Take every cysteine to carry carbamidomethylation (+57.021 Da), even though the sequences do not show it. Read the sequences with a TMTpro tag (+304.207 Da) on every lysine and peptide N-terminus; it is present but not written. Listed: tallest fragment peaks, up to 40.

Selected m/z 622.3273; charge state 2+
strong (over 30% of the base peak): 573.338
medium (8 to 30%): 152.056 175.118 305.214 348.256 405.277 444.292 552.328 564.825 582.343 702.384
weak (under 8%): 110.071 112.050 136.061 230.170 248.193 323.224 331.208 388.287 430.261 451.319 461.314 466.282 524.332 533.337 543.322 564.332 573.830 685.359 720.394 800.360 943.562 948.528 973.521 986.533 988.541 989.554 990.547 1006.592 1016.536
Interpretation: RGS(+79.97)DIGVR
How sure: very high, 99%
Elemental formula: C42[13C]7H88N15[15N]2O18P; Precursor error: -0.5 ppm; Matched intensity: 47%; Backbone bonds with an ion: 4 of 7; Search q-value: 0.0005; Precursor neutral mass: 1242.640 Da; Residues whose order the peaks leave open: G2-D4, G6-V7
Peaks accounted for:
* 573.338 = parent-98^2
* 444.292 = y4
* 702.384 = b4-98
* 175.118 = y1
* 305.214 = whole tag
* 685.359 = y7-98
* 331.208 = y3
* 461.314 = b1
* 800.360 = b4

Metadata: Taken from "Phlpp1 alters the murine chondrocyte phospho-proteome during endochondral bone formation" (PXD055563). Organism of origin: Mus musculus. The sample: material: chondrocytes; extract: phosphopeptide enriched (Fe-NTA); fraction: 02. Digested with trypsin. Mass spectrometer: Orbitrap Fusion Lumos.